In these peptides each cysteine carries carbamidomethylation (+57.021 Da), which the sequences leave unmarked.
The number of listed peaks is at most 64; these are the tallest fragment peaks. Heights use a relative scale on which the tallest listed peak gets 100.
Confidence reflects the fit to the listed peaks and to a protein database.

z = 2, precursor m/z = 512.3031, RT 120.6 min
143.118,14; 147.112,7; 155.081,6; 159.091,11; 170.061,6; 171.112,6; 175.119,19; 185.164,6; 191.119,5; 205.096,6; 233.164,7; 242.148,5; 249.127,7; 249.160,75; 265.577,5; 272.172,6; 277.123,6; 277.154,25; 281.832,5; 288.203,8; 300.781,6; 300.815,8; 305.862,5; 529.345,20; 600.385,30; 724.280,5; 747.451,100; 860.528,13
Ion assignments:
y1: 175.119
internal LQ: 242.148
a2: 249.160
b2: 277.154
y2: 288.203
y4: 529.345
y5: 600.385
y6: 747.451
y7: 860.528
Candidate: YLFALQLR - secure
Modifications: none
Formula: C50H78N12O11
Matched intensity: 70%
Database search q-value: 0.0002
Source protein: FERM, ARHGEF and pleckstrin domain-containing protein 2 (Farp2, D3ZFK8)
Neutral mass: 1022.592 Da

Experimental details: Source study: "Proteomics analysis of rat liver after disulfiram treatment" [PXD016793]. The sample material stems from Rattus norvegicus. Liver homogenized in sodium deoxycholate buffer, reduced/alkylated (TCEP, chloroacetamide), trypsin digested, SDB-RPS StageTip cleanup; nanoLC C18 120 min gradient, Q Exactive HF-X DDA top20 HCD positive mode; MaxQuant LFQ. Conditions of this sample: strain: Sprague-Dawley; material: liver; treatment: disulfiram; dose: 100 mg/kg body weight; medium: standard diet; time: 12 weeks. Digestion protease: trypsin. The peptide ions were fragmented by HCD.